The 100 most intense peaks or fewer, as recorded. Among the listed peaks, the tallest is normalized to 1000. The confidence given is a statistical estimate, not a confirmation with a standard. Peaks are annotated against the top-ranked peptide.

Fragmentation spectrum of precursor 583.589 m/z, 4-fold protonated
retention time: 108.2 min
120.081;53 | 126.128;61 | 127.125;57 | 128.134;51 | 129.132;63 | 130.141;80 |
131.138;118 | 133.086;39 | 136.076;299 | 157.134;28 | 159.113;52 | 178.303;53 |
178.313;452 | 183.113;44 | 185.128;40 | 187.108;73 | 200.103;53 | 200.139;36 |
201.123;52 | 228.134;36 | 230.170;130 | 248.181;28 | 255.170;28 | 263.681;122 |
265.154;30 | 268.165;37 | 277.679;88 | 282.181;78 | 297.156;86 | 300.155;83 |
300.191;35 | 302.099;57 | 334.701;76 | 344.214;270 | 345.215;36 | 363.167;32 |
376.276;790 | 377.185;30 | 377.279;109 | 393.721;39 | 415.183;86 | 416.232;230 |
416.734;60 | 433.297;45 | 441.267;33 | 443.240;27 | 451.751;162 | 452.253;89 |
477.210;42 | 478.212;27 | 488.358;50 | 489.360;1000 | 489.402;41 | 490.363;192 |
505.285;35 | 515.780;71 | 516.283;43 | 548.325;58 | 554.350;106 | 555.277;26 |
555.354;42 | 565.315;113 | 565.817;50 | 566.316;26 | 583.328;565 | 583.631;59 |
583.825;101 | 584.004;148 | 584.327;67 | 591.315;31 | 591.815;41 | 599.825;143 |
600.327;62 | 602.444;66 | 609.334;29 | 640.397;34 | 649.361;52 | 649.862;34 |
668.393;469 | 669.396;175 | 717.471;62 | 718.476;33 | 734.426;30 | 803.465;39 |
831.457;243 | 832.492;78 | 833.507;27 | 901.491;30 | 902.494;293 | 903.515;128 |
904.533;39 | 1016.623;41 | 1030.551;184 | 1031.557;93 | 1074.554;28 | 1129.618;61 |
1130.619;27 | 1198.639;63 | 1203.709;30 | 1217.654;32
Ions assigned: [(126.128, "tag reporter"), (127.125, "tag reporter"), (128.134, "tag reporter"), (129.132, "tag reporter"), (130.141, "tag reporter"), (131.138, "tag reporter"), (136.076, "imm. Y"), (157.134, "internal LA-CO"), (159.113, "internal VS-CO"), (185.128, "internal LA"), (187.108, "internal VS"), (200.103, "internal AQ"), (200.139, "internal LN-CO"), (228.134, "internal LN"), (230.170, "whole tag"), (282.181, "internal SVL-H2O"), (300.155, "internal LAD"), (300.191, "internal SVL"), (302.099, "internal ADD"), (344.214, "b1"), (345.215, "b1 isotope"), (363.167, "internal YAQ"), (376.276, "y1"), (377.279, "y1 isotope"), (415.183, "internal LADD"), (441.267, "b2"), (477.210, "internal NYAQ"), (478.212, "internal NYAQ isotope"), (489.360, "y2"), (490.363, "y2 isotope"), (554.350, "b3"), (555.354, "b3 isotope"), (602.444, "y3"), (640.397, "a4"), (668.393, "b4"), (669.396, "b4 isotope"), (717.471, "y4"), (718.476, "y4 isotope"), (803.465, "a5"), (831.457, "b5"), (832.492, "y5"), (902.494, "b6"), (1016.623, "y7"), (1030.551, "b7"), (1031.557, "b7 isotope"), (1129.618, "b8"), (1130.619, "b8 isotope"), (1198.639, "b9-H2O")]
Peptide candidates:
1) [+229.1629]-NPLNYAQVSVLADDILK[+229.1629]	0.99
Chemical formula: C100[13C]8H177N23[15N]2O31; Monoisotopic mass: 2330.3251 Da; Cleavages seen: 14 of 16; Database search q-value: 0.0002; Measured neutral mass: 2330.327 Da; Stretches of unproven order: S9-V10, L11-A12

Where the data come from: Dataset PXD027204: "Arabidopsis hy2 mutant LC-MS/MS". The biological source of the sample is Arabidopsis thaliana. Enzymatic digestion was performed using trypsin. Mass spectrometer: Orbitrap Fusion Lumos. Fragmentation method: HCD.